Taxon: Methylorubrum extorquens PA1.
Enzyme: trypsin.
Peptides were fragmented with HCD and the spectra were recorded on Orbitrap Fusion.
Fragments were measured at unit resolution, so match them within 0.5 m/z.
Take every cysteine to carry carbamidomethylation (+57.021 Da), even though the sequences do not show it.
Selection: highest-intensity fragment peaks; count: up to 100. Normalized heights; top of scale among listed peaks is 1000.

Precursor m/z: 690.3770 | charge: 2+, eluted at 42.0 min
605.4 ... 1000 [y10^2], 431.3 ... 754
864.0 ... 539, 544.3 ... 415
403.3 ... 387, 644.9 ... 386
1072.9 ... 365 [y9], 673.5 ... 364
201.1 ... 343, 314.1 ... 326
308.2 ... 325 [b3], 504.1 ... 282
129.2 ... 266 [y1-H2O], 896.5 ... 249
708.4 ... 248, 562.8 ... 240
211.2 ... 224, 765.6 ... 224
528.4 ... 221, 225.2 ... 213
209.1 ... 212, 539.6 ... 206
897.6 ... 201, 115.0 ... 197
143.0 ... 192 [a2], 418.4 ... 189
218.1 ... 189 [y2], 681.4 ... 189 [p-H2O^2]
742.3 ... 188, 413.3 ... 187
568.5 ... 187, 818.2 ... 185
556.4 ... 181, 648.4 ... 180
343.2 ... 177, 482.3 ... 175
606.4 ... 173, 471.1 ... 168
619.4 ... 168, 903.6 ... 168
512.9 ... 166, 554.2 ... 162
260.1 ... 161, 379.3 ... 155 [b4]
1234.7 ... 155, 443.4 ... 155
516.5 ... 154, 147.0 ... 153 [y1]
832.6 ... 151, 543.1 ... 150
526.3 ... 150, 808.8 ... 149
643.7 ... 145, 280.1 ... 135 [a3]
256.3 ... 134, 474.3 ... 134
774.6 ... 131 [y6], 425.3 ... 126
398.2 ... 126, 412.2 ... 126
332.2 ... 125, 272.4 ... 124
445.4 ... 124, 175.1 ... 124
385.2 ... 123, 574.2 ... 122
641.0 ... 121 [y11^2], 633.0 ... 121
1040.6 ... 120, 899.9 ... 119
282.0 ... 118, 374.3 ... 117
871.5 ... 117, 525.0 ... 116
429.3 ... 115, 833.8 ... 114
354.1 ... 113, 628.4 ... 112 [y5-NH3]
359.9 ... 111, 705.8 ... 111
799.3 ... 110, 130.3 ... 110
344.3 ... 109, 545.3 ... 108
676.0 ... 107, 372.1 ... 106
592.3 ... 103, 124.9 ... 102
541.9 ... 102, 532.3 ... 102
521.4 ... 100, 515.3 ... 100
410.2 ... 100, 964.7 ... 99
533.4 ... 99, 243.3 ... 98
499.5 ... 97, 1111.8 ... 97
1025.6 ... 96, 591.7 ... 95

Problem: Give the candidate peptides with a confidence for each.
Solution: VAHAQVEQWLAK
Estimated confidence: 99%

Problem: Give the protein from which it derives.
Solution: Chaperone protein ClpB (clpB, B7L2I0), residues 59 to 70.

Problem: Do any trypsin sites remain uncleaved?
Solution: The peptide contains none.

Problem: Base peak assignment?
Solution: The identity of the m/z 605.4 peak is y10^2: the last 10 residues (HAQVEQWLAK), charge 2+.